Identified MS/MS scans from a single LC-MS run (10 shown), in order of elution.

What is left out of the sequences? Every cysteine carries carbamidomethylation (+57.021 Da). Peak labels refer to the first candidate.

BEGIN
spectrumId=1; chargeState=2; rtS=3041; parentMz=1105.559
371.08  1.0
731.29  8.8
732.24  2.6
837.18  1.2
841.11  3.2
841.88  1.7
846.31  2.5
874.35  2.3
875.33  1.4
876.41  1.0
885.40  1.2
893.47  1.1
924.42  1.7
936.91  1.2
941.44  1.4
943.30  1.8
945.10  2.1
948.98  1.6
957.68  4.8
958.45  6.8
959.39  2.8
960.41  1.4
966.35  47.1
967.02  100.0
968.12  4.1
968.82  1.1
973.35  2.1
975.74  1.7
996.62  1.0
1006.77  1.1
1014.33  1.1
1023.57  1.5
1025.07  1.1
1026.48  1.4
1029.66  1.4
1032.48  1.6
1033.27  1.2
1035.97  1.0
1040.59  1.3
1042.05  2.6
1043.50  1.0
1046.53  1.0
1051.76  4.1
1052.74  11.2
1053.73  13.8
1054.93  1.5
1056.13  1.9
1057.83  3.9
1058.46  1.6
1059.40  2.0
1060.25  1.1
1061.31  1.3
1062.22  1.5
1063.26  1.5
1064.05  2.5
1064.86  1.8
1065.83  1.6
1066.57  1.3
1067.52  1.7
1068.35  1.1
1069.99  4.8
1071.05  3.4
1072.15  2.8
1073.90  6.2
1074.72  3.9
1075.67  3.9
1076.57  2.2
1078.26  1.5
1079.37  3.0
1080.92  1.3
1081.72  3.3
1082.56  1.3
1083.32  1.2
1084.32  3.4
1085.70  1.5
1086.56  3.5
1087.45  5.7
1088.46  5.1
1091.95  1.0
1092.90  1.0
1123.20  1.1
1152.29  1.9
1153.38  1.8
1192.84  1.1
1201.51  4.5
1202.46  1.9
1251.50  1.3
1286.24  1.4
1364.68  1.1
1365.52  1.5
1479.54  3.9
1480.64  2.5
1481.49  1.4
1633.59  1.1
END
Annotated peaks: y6 = 731.29, y7 = 846.31, y16(2+) = 966.35, b12 = 1479.54, y6+i = 732.24, b12+i = 1480.64
Peptide: YDPYTQRVEVLDNTQQLK
Posterior probability: 0.99
Not ruled out: -
Formula: C97H152N26O33
Bond coverage: 3 of 17
Order not fixed by the main ion series: Y1-D2, P3-L11, N13-K18

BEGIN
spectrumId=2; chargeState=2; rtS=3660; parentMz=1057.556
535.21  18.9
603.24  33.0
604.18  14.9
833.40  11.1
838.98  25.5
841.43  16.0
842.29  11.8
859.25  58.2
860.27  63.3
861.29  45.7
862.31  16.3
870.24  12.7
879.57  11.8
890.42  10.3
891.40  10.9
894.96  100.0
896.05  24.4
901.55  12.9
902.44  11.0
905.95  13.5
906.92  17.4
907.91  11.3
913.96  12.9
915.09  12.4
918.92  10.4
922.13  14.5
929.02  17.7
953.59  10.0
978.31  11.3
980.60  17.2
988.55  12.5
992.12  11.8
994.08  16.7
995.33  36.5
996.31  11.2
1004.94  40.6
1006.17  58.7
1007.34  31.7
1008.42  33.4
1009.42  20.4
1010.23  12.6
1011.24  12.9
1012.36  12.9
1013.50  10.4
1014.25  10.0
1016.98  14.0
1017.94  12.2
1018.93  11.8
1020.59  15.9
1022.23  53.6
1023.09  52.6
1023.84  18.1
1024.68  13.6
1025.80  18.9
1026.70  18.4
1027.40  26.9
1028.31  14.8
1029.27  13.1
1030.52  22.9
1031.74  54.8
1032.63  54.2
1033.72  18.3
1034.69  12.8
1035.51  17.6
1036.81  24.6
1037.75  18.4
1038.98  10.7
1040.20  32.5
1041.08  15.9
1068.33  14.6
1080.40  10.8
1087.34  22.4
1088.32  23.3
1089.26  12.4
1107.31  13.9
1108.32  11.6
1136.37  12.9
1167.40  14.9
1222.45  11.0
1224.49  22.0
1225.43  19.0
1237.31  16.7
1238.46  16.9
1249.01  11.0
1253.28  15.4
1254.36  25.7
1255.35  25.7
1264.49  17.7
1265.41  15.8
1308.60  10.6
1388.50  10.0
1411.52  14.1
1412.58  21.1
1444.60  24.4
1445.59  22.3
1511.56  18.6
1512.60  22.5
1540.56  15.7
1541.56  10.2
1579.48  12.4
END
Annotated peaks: y4 = 603.24, y8 = 1030.52, y9 = 1087.34, y10 = 1224.49, y12 = 1444.60, y15(2+) = 879.57, y16(2+) = 929.02, b8 = 890.42, b9 = 1027.40, y4+i = 604.18, b9+i = 1028.31, y10+i = 1225.43, y12+i = 1445.59
Peptide: KEVLSLGYHGNVVDLWER
Posterior probability: 0.90
Not ruled out: -
Formula: C96H148N26O28
Bond coverage: 7 of 17
Order not fixed by the main ion series: K1-E2, L4-L6, G7-Y8, N11-D14, L15-R18

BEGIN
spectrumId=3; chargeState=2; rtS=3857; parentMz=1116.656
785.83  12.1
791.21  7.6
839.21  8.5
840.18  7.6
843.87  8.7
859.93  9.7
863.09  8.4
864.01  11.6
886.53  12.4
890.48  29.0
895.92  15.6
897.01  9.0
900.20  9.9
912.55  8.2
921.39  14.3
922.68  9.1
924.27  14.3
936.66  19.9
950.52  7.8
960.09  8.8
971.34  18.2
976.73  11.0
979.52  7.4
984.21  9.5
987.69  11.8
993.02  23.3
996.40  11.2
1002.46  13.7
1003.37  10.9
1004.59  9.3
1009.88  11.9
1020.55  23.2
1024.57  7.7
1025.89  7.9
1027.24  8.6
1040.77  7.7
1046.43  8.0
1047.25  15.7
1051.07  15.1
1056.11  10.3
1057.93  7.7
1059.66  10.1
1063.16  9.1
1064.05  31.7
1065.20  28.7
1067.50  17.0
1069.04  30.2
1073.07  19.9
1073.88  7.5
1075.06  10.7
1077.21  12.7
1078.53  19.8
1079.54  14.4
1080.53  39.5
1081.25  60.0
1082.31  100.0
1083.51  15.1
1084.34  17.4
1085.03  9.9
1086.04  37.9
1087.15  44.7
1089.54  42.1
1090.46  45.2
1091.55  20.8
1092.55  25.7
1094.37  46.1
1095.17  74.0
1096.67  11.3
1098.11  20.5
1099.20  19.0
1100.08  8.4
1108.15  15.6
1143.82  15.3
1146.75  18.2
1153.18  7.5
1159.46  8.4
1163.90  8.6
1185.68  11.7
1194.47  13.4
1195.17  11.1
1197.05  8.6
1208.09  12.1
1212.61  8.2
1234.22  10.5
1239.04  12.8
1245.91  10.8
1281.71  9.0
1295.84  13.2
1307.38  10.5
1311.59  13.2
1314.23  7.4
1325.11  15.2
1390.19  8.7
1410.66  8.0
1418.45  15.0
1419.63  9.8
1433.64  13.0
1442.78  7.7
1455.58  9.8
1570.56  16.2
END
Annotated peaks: y11 = 1212.61, y12 = 1311.59, y13 = 1410.66, b9 = 921.39, b10 = 1020.55
Peptide: RLGIPATIVVPNTTPALTIER
Posterior probability: 0.90
Not ruled out: -
Formula: C100H174N28O29
Bond coverage: 3 of 20
Order not fixed by the main ion series: R1-I8, P11-R21

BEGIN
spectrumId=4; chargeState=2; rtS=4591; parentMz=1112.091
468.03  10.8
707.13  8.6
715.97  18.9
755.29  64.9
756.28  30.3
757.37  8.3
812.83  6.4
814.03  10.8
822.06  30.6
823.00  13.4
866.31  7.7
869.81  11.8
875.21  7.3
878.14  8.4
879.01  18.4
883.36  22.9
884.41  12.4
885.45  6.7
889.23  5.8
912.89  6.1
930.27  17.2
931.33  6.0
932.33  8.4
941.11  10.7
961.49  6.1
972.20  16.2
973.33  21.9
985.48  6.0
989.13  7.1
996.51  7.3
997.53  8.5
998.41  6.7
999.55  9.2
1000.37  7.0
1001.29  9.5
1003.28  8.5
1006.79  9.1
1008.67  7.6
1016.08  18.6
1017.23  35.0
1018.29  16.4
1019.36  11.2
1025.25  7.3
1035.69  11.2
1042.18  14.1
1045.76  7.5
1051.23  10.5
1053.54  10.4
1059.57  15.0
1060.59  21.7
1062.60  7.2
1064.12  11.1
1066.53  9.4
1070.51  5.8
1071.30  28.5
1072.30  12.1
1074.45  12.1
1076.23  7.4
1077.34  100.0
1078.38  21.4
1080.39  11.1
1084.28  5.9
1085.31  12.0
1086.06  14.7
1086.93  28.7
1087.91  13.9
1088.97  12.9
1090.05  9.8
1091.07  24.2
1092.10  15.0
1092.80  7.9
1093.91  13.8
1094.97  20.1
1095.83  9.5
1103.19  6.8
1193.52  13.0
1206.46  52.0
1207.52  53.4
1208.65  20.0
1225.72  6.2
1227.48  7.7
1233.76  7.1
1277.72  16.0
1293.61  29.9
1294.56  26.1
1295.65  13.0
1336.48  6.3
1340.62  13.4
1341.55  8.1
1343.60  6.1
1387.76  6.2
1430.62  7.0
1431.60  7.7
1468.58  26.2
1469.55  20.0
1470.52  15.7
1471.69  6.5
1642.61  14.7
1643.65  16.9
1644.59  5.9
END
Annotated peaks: y7 = 755.29, y8 = 883.36, y9 = 996.51, y11 = 1206.46, y12 = 1293.61, y13 = 1430.62, y13(2+) = 715.97, y15 = 1642.61, y15(2+) = 822.06, b4 = 468.03, b8 = 930.27, b9 = 1017.23, b11 = 1227.48, b12 = 1340.62, b13 = 1468.58, y8-NH3 = 866.31, y15-H2O(2+) = 812.83, p-H2O(2+) = 1103.19, y7+i = 756.28, y8+i = 884.41, b8+i = 931.33, b9+i = 1018.29, y12+i = 1294.56, b12+i = 1341.55, y13+i = 1431.60, b13+i = 1469.55, y15+i = 1643.65
Peptide: (-17.03)-QLNELPDHSPLLQPGLAELR
Posterior probability: 0.99
Not ruled out: -
Formula: C99H159N27O31
Bond coverage: 8 of 19
Order not fixed by the main ion series: Q1-E4, P6-D7, P10-L11, P14-R20

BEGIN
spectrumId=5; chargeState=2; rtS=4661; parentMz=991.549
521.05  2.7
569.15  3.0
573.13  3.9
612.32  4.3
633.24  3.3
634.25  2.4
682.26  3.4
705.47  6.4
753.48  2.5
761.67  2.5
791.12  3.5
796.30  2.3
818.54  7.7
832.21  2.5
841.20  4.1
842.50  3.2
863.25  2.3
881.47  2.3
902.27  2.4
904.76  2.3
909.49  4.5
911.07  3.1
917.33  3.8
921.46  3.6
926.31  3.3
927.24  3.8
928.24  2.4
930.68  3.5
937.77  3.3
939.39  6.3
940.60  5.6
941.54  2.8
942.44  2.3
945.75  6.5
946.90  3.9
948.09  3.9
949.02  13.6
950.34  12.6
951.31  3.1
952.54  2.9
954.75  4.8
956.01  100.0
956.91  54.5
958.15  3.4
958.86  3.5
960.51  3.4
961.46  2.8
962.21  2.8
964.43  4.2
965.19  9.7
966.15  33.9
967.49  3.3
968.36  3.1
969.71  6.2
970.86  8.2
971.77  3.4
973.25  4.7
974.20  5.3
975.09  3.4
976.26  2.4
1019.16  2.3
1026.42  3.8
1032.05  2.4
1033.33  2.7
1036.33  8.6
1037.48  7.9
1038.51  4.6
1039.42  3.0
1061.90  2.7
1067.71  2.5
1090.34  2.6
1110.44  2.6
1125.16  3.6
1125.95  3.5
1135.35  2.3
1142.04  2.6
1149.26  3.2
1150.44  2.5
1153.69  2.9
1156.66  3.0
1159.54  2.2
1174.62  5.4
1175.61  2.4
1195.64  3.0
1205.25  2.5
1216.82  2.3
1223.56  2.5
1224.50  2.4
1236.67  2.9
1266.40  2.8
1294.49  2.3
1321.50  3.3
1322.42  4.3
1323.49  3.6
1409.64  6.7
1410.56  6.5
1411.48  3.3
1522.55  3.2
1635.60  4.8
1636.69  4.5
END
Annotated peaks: y10 = 1026.42, b4 = 569.15, b5 = 682.26, b6 = 842.50, b9 = 1110.44, b10 = 1223.56, b11 = 1294.49, b12 = 1409.64, b7-NH3 = 939.39, b8-NH3 = 1036.33, b10+i = 1224.50, b12+i = 1410.56
Peptide: RWLLLCNPGLADLIAEK
Posterior probability: 0.99
Not ruled out: -
Formula: C90H148N24O24S
Bond coverage: 8 of 16
Order not fixed by the main ion series: R1-L4, P8-G9, L13-K17

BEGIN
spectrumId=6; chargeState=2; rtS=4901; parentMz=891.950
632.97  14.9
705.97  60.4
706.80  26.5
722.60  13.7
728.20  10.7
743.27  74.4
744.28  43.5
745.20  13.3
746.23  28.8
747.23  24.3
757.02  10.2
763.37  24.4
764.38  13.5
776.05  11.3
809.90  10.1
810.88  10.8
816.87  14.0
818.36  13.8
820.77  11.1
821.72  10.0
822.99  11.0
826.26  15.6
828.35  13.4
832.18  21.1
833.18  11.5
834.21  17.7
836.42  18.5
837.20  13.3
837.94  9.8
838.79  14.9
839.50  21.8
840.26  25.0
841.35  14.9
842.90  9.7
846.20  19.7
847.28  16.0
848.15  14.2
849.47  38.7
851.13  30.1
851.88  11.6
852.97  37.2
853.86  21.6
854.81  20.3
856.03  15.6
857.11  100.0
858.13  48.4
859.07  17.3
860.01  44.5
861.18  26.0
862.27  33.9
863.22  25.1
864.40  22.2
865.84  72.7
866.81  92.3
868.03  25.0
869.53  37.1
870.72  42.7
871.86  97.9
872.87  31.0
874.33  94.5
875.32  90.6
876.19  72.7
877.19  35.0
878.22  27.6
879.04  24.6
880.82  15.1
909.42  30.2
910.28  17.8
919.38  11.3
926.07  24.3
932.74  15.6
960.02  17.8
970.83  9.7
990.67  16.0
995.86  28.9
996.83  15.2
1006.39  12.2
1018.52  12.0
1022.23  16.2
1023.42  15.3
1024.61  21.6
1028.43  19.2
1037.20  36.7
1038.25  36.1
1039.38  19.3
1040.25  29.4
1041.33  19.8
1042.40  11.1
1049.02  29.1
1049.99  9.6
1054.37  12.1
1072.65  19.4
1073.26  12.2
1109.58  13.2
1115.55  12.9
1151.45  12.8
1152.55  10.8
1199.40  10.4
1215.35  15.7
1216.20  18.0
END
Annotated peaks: y7 = 743.27, y8 = 874.33, y9 = 1037.20, y12(2+) = 705.97, b7 = 746.23, b8 = 909.42, b9 = 1040.25, b7-H2O = 728.20, y7+i = 744.28, b8+i = 910.28, b9+i = 1041.33
Peptide: GSIDPYLYMPFGIGPR
Posterior probability: 0.90
Not ruled out: -
Formula: C84H123N19O22S
Bond coverage: 4 of 15
Order not fixed by the main ion series: G1-D4, P5-L7, P10-R16

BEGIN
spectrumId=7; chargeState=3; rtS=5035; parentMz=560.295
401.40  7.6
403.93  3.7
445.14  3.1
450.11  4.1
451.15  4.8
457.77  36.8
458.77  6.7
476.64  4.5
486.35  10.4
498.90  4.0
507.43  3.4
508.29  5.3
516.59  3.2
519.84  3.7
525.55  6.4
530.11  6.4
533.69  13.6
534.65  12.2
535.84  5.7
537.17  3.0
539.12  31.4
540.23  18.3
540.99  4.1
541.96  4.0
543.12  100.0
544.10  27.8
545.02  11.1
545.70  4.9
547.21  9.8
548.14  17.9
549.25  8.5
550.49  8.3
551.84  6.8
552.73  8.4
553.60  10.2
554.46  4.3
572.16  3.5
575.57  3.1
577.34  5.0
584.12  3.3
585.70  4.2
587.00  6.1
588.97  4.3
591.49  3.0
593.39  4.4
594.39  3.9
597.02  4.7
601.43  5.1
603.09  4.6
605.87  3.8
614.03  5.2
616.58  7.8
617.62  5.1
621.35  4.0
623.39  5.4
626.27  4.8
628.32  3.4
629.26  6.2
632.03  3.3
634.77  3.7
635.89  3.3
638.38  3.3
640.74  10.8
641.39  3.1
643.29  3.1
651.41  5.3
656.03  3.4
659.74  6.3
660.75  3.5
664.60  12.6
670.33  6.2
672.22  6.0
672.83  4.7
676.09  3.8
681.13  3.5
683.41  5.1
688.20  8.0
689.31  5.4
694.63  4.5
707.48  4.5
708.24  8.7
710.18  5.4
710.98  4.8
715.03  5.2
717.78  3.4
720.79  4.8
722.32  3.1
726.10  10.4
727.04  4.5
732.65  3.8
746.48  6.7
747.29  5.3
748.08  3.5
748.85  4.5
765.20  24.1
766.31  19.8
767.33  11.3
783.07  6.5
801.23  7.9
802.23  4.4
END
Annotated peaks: y6 = 708.24, y7 = 765.20, b9(2+) = 457.77, b10(2+) = 486.35
Peptide: MGISVLEALGDGEFIK
Posterior probability: 0.90
Not ruled out: -
Formula: C75H123N17O24S
Bond coverage: 2 of 15
Order not fixed by the main ion series: M1-L9, D11-K16

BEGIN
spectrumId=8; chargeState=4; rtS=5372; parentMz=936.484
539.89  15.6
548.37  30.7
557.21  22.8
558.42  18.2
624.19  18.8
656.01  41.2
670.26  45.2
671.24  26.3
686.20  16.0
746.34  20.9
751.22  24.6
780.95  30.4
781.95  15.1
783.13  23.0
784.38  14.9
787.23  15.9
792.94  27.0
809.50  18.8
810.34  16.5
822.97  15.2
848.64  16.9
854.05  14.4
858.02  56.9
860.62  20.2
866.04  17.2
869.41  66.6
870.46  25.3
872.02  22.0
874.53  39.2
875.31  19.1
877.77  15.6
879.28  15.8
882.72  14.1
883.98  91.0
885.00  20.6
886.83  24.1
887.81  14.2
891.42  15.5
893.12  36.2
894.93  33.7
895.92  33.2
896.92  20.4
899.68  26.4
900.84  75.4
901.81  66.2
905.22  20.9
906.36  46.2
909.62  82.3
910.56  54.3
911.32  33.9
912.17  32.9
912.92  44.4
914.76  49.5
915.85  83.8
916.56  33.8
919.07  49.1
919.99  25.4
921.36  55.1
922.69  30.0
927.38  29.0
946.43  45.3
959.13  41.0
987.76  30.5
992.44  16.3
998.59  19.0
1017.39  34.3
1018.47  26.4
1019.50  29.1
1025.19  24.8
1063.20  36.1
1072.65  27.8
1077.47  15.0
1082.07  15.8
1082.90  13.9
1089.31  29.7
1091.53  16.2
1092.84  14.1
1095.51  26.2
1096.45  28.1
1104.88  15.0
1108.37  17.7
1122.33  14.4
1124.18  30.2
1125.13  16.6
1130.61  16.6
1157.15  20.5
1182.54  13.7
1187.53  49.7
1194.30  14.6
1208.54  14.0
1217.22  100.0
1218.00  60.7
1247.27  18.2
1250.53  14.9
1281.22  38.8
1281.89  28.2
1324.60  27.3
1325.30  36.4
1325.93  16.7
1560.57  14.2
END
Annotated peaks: y6 = 670.26, y10 = 998.59, y12 = 1182.54, y13(2+) = 656.01, y22(2+) = 1157.15, y23(2+) = 1250.53, y25(3+) = 900.84, b21(2+) = 1124.18, b22(2+) = 1217.22, b23(2+) = 1281.22, b24(2+) = 1324.60, b28(3+) = 987.76, b30(3+) = 1063.20, y11 or b31(3+) = 1095.51
Peptide: AAPGDRTM(+15.99)LDSLWAAAQEFQAWKSPGASLLPVLTK
Posterior probability: 0.95
Not ruled out: -
Formula: C169H264N44O50S
Bond coverage: 11 of 34
Order not fixed by the main ion series: A1-D10, S11-L12, A14-A21, G26-S28, P31-K35

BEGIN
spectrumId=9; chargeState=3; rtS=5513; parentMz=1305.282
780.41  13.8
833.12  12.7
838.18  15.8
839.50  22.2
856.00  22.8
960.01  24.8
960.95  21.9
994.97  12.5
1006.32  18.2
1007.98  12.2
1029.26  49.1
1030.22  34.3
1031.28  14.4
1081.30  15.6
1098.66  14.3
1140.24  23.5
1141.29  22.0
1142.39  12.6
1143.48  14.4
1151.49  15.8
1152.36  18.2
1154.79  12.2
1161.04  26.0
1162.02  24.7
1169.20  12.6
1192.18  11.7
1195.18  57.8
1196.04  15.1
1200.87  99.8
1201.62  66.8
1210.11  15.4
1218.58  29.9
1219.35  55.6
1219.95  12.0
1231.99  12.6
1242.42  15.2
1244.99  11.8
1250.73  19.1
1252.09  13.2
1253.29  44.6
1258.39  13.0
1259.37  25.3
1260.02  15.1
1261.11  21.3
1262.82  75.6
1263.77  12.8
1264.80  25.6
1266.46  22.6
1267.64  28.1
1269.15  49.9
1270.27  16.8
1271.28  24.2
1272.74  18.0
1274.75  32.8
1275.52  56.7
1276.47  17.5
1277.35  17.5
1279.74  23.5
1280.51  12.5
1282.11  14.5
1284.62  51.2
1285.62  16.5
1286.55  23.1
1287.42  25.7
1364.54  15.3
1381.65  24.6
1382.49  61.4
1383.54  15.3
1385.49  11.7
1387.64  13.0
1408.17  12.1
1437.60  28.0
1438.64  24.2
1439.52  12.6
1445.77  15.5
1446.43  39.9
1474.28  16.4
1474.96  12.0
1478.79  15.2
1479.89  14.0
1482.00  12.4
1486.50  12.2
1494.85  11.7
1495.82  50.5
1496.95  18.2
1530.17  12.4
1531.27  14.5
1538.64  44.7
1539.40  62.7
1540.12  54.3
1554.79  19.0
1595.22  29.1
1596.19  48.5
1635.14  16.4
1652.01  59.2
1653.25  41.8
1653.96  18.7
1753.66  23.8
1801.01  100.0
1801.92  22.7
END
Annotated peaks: y8 = 1029.26, y20(2+) = 1081.30, y21(2+) = 1161.04, y22(2+) = 1218.58, y23(2+) = 1275.52, y25(2+) = 1381.65, y26(2+) = 1445.77, y28(2+) = 1538.64, y29(2+) = 1595.22, y30(2+) = 1652.01, y33(3+) = 1200.87, y34(3+) = 1262.82, b14 = 1478.79, y8+i = 1030.22, b14+i = 1479.89
Peptide: GAWPSILLSVQNVIDCGNAGSCEGGNDLPVWEYAHK
Posterior probability: 0.90
Not ruled out: -
Formula: C171H257N47O55S2
Bond coverage: 12 of 35
Order not fixed by the main ion series: G1-A2, P4-I6, S9-V10, N12-V13, G17-L28, P29-K36

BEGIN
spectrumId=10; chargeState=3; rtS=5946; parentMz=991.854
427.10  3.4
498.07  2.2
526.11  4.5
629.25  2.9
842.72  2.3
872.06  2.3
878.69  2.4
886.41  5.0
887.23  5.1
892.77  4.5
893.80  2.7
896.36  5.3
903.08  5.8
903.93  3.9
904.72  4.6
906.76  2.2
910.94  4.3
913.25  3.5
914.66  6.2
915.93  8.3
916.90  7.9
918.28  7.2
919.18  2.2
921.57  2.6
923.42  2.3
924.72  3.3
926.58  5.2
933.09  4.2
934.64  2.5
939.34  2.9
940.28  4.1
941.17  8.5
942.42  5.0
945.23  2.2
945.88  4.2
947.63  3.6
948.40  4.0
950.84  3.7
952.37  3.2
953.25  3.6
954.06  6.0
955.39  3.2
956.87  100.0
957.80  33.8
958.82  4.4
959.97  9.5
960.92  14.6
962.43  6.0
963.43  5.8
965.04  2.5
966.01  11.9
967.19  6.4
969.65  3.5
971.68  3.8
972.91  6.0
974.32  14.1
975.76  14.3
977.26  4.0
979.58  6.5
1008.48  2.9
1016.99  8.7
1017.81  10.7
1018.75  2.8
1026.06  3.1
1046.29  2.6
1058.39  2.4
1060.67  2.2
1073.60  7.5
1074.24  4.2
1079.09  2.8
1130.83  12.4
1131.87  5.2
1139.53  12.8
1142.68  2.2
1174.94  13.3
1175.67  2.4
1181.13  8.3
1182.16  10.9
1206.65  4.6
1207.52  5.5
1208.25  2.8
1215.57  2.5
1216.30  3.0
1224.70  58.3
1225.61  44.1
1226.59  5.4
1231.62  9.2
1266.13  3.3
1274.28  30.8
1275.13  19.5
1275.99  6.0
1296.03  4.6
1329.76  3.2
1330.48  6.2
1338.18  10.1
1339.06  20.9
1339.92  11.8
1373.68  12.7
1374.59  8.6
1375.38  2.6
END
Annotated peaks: y16(2+) = 960.92, y17(2+) = 1016.99, y19(2+) = 1130.83, y20(2+) = 1181.13, y21(2+) = 1224.70, y22(2+) = 1274.28, y23(2+) = 1338.18, y24(2+) = 1373.68, b4 = 427.10, b17(2+) = 915.93
Peptide: NLAQVSTNLLDFEVTALHTVFEEARR
Posterior probability: 0.90
Not ruled out: -
Formula: C131H209N37O42
Bond coverage: 9 of 25
Order not fixed by the main ion series: N1-L2, N8-L9, D11-L17, H18-R26

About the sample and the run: Experimental condition: material: liver. The peptides result from digestion with trypsin. Precursors were fragmented using CID. Fragment masses are of low resolution, good to about 0.5 m/z.